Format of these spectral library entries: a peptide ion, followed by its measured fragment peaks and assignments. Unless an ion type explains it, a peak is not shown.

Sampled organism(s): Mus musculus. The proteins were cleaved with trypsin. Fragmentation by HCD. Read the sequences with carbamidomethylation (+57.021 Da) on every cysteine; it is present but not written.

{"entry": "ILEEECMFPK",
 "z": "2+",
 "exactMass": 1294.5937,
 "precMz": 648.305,
 "mz": [1182.519, 1069.433, 1051.420, 940.392, 811.346, 682.304, 439.147, 391.234, 244.166, 243.134, 227.176, 226.155, 215.139, 199.181, 147.113, 130.087, 129.103, 120.081],
 "intensity": [115, 430, 94, 187, 99, 113, 96, 181, 416, 96, 341, 87, 146, 1000, 103, 89, 117, 126],
 "ann": ["y9", "y8", "y8-18", "y7", "y6", "y5", "CMF internal", "y3", "y2", "LE internal", "b2", "y2-18", "LE-28 internal", "a2", "y1", "y1-17", "y1-18", "immonium F"]}
Est. probability: 99%

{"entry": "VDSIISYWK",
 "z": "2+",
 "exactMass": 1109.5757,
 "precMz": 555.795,
 "mz": [1011.512, 896.486, 809.456, 696.370, 583.286, 496.255, 333.191, 302.134, 284.123, 215.102, 201.123, 187.107, 173.128, 159.091, 147.113, 136.076, 130.086, 129.102],
 "intensity": [333, 494, 157, 830, 782, 354, 926, 415, 497, 1000, 472, 831, 533, 631, 340, 624, 175, 504],
 "ann": ["y8", "y7", "y6", "y5", "y4", "y3", "y2", "b3", "b3-18", "b2", "SI internal", "a2", "SI-28 internal", "immonium W", "y1", "immonium Y", "y1-17", "y1-18"]}
Est. probability: 99%